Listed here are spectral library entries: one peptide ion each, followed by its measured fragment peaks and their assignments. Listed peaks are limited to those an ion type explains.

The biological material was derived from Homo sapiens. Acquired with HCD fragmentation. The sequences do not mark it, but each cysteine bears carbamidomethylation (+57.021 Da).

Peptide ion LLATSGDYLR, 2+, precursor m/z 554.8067
136.08 (rel. 2) <imm(Y)>
145.10 (rel. 3) <internal-AT-CO>
157.13 (rel. 2) <internal-LA-CO>
173.09 (rel. 5) <internal-AT>
175.12 (rel. 5) <y1>
185.13 (rel. 2) <internal-LA>
199.18 (rel. 84) <a2>
227.18 (rel. 53) <b2>
268.17 (rel. 2) <internal-LAT-H2O>
286.18 (rel. 1) <internal-LAT>
288.20 (rel. 2) <y2>
298.21 (rel. 9) <b3>
381.25 (rel. 2) <b4-H2O>
399.26 (rel. 2) <b4>
432.72 (rel. 3) <y8-H2O++>
451.27 (rel. 13) <y3>
468.29 (rel. 2) <b5-H2O>
489.26 (rel. 2) <y9-H2O++>
545.80 (rel. 2) <precursor-H2O++>
566.30 (rel. 3) <y4>
623.32 (rel. 17) <y5>
692.34 (rel. 1) <y6-H2O>
710.35 (rel. 31) <y6>
793.39 (rel. 1) <y7-H2O>
811.40 (rel. 36) <y7>
864.43 (rel. 13) <y8-H2O>
882.44 (rel. 100) <y8>
977.52 (rel. 1) <y9-H2O>
995.52 (rel. 6) <y9>
Certainty: very high, 99%

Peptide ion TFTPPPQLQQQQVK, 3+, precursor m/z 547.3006
101.07 (rel. 33) <imm(Q)>
120.08 (rel. 23) <imm(F)>
129.10 (rel. 27) <y1-H2O>
130.09 (rel. 16) <y1-NH3>
147.11 (rel. 29) <y1>
171.11 (rel. 16) <internal-TP-CO>
181.10 (rel. 5) <internal-TP-H2O>
195.11 (rel. 8) <internal-PP>
199.11 (rel. 10) <internal-TP>
221.13 (rel. 100) <a2>
226.12 (rel. 12) <internal-PQ>
242.15 (rel. 11) <internal-QL>
246.18 (rel. 10) <y2>
249.12 (rel. 35) <b2>
257.13 (rel. 9) <internal-QQ>
323.17 (rel. 9) <internal-PPQ>
350.17 (rel. 9) <b3>
374.24 (rel. 7) <y3>
420.23 (rel. 16) <internal-PPPQ>
485.28 (rel. 5) <y4-NH3>
502.30 (rel. 8) <y4>
526.27 (rel. 10) <b5-H2O>
544.28 (rel. 14) <b5>
588.83 (rel. 5) <y10-NH3++>
597.34 (rel. 31) <y10++>
613.33 (rel. 10) <y5-NH3>
630.36 (rel. 19) <y5>
645.87 (rel. 15) <y11++>
741.39 (rel. 16) <y6-NH3>
751.38 (rel. 7) <b7-H2O>
758.42 (rel. 19) <y6>
871.51 (rel. 21) <y7>
982.54 (rel. 5) <y8-NH3>
1096.62 (rel. 11) <y9>
1193.67 (rel. 12) <y10>
Certainty: very high, 99%

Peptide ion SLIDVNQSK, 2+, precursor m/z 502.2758
129.10 (rel. 4) <y1-H2O>
130.09 (rel. 3) <y1-NH3>
147.11 (rel. 4) <y1>
173.13 (rel. 100) <a2>
183.11 (rel. 3) <b2-H2O>
201.12 (rel. 36) <b2>
229.12 (rel. 7) <internal-ID>
234.15 (rel. 5) <y2>
243.11 (rel. 6) <internal-NQ>
329.15 (rel. 1) <internal-DVN>
342.18 (rel. 1) <internal-VNQ>
344.19 (rel. 3) <y3-H2O>
345.18 (rel. 4) <y3-NH3>
362.20 (rel. 3) <y3>
457.20 (rel. 1) <internal-DVNQ>
459.22 (rel. 5) <y4-NH3>
476.25 (rel. 14) <y4>
558.29 (rel. 2) <y5-NH3>
575.32 (rel. 26) <y5>
672.33 (rel. 3) <y6-H2O>
673.32 (rel. 4) <y6-NH3>
690.34 (rel. 56) <y6>
786.41 (rel. 2) <y7-NH3>
803.43 (rel. 35) <y7>
Certainty: very high, 99%